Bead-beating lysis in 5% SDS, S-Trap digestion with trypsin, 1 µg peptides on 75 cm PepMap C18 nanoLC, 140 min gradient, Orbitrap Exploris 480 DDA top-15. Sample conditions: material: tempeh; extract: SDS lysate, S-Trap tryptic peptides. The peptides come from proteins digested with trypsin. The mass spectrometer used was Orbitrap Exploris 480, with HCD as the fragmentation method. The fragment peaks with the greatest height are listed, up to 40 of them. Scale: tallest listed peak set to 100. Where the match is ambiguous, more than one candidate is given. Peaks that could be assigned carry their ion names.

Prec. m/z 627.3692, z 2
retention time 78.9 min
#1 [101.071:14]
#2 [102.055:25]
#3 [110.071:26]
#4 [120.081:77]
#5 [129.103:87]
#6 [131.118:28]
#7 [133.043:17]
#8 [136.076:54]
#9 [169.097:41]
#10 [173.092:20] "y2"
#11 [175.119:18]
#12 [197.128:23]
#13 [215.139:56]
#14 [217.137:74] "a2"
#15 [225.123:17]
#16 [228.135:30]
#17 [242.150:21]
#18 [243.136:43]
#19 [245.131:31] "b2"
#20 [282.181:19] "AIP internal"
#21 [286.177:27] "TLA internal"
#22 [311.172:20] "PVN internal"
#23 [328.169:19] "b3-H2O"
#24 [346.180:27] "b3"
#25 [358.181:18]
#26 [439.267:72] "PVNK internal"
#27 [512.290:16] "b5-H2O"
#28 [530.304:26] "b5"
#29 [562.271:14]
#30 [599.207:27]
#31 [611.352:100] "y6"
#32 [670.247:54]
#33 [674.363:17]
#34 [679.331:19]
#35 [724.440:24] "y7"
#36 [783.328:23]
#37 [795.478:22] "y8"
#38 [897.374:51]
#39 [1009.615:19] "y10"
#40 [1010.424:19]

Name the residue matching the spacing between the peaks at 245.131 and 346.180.
Taking the difference yields 101.049, in agreement with threonine (T), residue mass 101.048.

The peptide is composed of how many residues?
Its length is 12 residues.

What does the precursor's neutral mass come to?
1252.724 Da, found by subtracting 1.00728 from the m/z and multiplying the difference by 2.

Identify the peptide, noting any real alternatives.
MITLAIPVNKPG [high]

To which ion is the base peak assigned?
Identity of m/z 611.352: y6 - the last 6 residues (PVNKPG), charge 1+.

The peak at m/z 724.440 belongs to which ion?
That peak, m/z 724.440, is y7: the last 7 residues (IPVNKPG), charge 1+.

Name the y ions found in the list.
y2, y6, y7, y8 and y10.